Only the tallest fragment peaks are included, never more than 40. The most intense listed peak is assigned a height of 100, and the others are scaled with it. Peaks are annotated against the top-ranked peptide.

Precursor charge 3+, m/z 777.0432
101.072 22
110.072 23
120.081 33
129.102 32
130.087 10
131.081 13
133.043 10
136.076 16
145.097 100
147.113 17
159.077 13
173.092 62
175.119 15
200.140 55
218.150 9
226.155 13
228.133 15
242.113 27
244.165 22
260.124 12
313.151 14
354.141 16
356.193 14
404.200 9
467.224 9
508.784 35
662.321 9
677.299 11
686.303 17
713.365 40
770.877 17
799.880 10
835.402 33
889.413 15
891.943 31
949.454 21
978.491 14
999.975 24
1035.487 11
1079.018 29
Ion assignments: 175.119 y1 +R, 508.784 y8++, 713.365 y11++ +FFD, 770.877 y12++ +D, 835.402 y13++ +E, 891.943 y14++ +I, 949.454 y15++ +D, 999.975 y16++ +T, 1035.487 y17++ +A, 1079.018 y18++ +S, 173.092 b2 +TA, 260.124 b3 +S, 242.113 b3-H2O, 313.151 b4-H2O, 145.097 a2, 131.081 AS-CO internal, 159.077 AS internal, 101.072 imm(Q), 120.081 imm(F)
Likeliest peptide: TASATDIEDFFDTTNQQIRR [firm]
Modifications: none; Chemical formula: C98H153N29O37; Calculated monoisotopic mass: 2328.0982 Da; Bond coverage: 10 of 19; From protein: Complement C4 (LOC106573398, A0ABM3EVL7); Residues: 742-761; Taxon: Salmo salar; Residues the ladder does not order: T1-A2, F10-D12, T13-R19

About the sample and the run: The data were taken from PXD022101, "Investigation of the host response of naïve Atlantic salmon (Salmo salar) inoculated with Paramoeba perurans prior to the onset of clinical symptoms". The material is from Salmo salar. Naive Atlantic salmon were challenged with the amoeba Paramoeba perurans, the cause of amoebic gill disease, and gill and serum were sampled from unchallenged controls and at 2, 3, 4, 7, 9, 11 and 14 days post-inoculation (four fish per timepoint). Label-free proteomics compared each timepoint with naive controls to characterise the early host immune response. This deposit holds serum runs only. Experimental condition: material: blood serum. Enzyme used for proteolysis: trypsin. Acquisition details: instrument Q Exactive, fragmentation HCD.